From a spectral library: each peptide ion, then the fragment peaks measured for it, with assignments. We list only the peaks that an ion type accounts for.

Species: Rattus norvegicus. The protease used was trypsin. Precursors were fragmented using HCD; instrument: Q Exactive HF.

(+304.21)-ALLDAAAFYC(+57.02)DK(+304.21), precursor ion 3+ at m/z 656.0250
120.081 -> 59 "F immonium"
136.076 -> 42 "Y immonium"
187.071 -> 2 "internal DA"
191.118 -> 3 "internal AF-CO"
219.113 -> 2 "internal AF"
229.118 -> 11 "internal LD"
276.065 -> 3 "internal C(+57.02)D"
305.214 -> 22 "whole tag"
342.202 -> 6 "internal LLD"
348.256 -> 3 "a(1)"
354.687 -> 2 "y(3)-H2O(2+)"
363.692 -> 3 "y(3)(2+)"
376.251 -> 27 "b(1)"
451.320 -> 44 "y(1)"
461.340 -> 3 "a(2)"
489.336 -> 44 "b(2)"
548.336 -> 4 "y(2)-H2O"
566.347 -> 29 "y(2)"
602.420 -> 19 "b(3)"
717.447 -> 100 "b(4)"
726.378 -> 23 "y(3)"
760.489 -> 3 "a(5)"
788.484 -> 41 "b(5)"
831.526 -> 2 "a(6)"
859.521 -> 24 "b(6)"
889.441 -> 8 "y(4)"
930.558 -> 16 "b(7)"
Posterior probability: 0.99

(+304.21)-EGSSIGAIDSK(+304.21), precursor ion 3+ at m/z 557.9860
173.128 -> 6 "internal SI-CO"
201.123 -> 10 "internal SI"
229.118 -> 13 "internal ID"
305.214 -> 37 "whole tag"
434.257 -> 25 "b(1)"
451.319 -> 61 "y(1)"
491.278 -> 22 "b(2)"
504.310 -> 8 "y(7)(2+)"
538.352 -> 51 "y(2)"
550.315 -> 6 "a(3)"
560.300 -> 12 "b(3)-H2O"
578.310 -> 23 "b(3)"
635.368 -> 10 "y(3)-H2O"
637.347 -> 13 "a(4)"
647.332 -> 49 "b(4)-H2O"
653.378 -> 49 "y(3)"
665.342 -> 100 "b(4)"
750.431 -> 8 "a(5)"
766.463 -> 6 "y(4)"
778.426 -> 9 "b(5)"
835.448 -> 47 "b(6)"
878.491 -> 9 "a(7)"
906.484 -> 22 "b(7)"
Posterior probability: 0.99

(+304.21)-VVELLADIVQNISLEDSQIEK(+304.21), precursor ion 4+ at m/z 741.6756
300.155 -> 13 "internal LAD"
305.214 -> 34 "whole tag"
404.282 -> 16 "b(1)"
451.320 -> 100 "y(1)"
503.351 -> 7 "b(2)"
562.351 -> 11 "y(2)-H2O"
580.363 -> 42 "y(2)"
632.394 -> 35 "b(3)"
693.446 -> 16 "y(3)"
745.479 -> 56 "b(4)"
858.560 -> 12 "b(5)"
929.593 -> 8 "b(6)"
1044.627 -> 22 "b(7)"
1157.706 -> 7 "b(8)"
Posterior probability: 0.99